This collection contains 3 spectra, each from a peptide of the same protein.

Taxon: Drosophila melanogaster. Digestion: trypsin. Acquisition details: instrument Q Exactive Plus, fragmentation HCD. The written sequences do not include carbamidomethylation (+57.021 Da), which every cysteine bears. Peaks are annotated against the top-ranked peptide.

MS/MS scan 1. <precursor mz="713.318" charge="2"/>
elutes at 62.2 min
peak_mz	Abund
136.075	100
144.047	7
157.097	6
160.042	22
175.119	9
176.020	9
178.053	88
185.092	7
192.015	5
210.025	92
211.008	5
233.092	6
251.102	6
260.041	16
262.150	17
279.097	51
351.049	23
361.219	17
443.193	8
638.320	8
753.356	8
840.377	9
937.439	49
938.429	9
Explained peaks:
| m/z | ion |
|---|---|
| 136.075 | Y immonium |
| 175.119 | y(1) |
| 262.150 | y(2) |
| 361.219 | y(3) |
| 638.320 | y(5) |
| 753.356 | y(6) |
| 840.377 | y(7) |
| 937.439 | y(8) |
Interpretation: [Gln->pyro-Glu]-QVYDPSDNYVSR
ID confidence: confident

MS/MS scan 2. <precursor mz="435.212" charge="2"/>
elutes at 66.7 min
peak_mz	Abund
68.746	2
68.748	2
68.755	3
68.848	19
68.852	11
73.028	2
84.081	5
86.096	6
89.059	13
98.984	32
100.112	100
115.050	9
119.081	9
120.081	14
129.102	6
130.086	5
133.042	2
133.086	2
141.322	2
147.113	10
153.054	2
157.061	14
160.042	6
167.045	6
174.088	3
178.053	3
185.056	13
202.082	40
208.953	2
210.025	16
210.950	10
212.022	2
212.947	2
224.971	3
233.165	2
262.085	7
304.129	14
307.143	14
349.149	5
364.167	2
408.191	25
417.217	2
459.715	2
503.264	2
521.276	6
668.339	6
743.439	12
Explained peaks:
| m/z | ion |
|---|---|
| 84.081 | K-NH3 immonium |
| 86.096 | L/I immonium |
| 120.081 | F immonium |
| 129.102 | y(1)-H2O |
| 130.086 | y(1)-NH3 |
| 133.042 | C(cam) immonium |
| 147.113 | y(1) |
| 174.088 | a(2) |
| 185.056 | b(2)-NH3 |
| 202.082 | b(2) |
| 307.143 | y(2) |
| 349.149 | b(3) |
| 408.191 | y(3) |
| 503.264 | y(4)-H2O |
| 521.276 | y(4) |
| 668.339 | y(5) |
Interpretation: SNFLTCK
ID confidence: confident

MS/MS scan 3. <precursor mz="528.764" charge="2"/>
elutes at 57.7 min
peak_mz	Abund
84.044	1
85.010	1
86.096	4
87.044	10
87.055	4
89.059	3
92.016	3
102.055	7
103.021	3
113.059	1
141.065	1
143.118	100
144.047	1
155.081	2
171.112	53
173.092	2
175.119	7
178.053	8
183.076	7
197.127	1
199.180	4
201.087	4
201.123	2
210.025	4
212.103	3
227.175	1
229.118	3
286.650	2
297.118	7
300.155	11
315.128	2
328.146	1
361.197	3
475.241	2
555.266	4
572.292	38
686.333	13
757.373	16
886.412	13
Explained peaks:
| m/z | ion |
|---|---|
| 84.044 | E-H2O immonium |
| 87.055 | N immonium |
| 102.055 | E immonium |
| 143.118 | a(2) |
| 171.112 | b(2) |
| 173.092 | internal EA-CO |
| 175.119 | y(1) |
| 183.076 | internal EA-H2O |
| 201.087 | internal EA |
| 201.123 | internal VE-CO |
| 212.103 | internal NP |
| 229.118 | internal VE |
| 286.650 | y(4)^2 |
| 297.118 | internal EAN-H2O |
| 300.155 | b(3) |
| 315.128 | internal EAN |
| 361.197 | y(2) |
| 475.241 | y(3) |
| 555.266 | y(4)-NH3 |
| 572.292 | y(4) |
| 686.333 | y(5) |
| 757.373 | y(6) |
| 886.412 | y(7) |
Interpretation: AVEANPNWR
ID confidence: confident

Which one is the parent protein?
EG:100G10.6 protein (Lint-O, O76866).

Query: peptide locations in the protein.
QVYDPSDNYVSR (68-79), SNFLTCK (151-157), AVEANPNWR (224-232).

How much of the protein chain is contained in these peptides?
Covered: 28 of 446 residues = 6%.